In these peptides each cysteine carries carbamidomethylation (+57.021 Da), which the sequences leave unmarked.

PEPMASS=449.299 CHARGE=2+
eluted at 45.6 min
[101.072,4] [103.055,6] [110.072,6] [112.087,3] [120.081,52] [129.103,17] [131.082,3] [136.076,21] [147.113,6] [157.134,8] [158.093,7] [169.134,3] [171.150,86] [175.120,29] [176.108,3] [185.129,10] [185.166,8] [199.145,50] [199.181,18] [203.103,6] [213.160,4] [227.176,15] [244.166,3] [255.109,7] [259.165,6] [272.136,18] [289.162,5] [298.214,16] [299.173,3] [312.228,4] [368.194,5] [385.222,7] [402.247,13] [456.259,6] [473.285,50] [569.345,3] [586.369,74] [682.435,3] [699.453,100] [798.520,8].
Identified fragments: 175.120: y1 +R, 289.162: y2 +N, 402.247: y3 +L, 473.285: y4 +A, 586.369: y5 +L, 699.453: y6 +I, 798.520: y7 +V, 199.145: b2 +VV, 312.228: b3 +I, 158.093: y1-NH3, 272.136: y2-NH3, 385.222: y3-NH3, 456.259: y4-NH3, 569.345: y5-NH3, 171.150: a2, 157.134: int LA-CO, 185.129: int LA, 185.166: int VI-CO, 199.181: int IL-CO, 213.160: int VI, 227.176: int IL, 298.214: int ILA, 299.173: int ALN, 112.087: immonium R-NH3
Possible peptides:
- VVILALNR: very high
Mods: none
Chemical formula: C41H76N12O10
Explained intensity: 78%
Protein: Outer membrane lipoprotein carrier protein LolA (HMPREF9195_02267, A0AA87TFL7)
Location: 151-158
Measured neutral mass: 896.583 Da

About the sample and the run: The sample: material: cell pellet. Protease used: trypsin. The data come from Q Exactive.